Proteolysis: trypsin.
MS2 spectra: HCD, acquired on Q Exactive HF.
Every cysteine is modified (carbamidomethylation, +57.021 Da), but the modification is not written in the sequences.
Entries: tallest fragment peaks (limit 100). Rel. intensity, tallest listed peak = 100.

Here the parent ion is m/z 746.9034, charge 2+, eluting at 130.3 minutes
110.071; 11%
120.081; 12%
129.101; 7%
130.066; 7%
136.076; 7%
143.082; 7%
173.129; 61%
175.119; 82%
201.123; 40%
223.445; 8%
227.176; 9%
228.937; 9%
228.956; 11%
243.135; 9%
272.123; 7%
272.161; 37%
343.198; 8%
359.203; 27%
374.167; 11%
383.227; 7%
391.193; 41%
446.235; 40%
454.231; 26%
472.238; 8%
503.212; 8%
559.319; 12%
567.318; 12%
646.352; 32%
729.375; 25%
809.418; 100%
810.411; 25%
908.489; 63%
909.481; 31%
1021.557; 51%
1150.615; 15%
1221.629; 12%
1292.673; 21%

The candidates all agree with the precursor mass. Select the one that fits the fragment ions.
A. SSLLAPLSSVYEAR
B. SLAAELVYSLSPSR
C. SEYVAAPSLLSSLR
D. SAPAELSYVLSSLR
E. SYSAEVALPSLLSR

B (SLAAELVYSLSPSR). Matched b and y ion counts: 1 for A, 14 for B, 1 for C, 1 for D and 1 for E.

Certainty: secure
Peak identities:
imm. Y: 136.076
AA internal: 143.082
a2: 173.129
y1: 175.119
b2: 201.123
EL internal: 243.135
AAE internal: 272.123
b3: 272.161
b4: 343.198
y3: 359.203
y4: 446.235
b5-H2O: 454.231
b5: 472.238
y5: 559.319
b6-H2O: 567.318
y6: 646.352
y7: 809.418
y8: 908.489
y9: 1021.557
y10: 1150.615
y12: 1292.673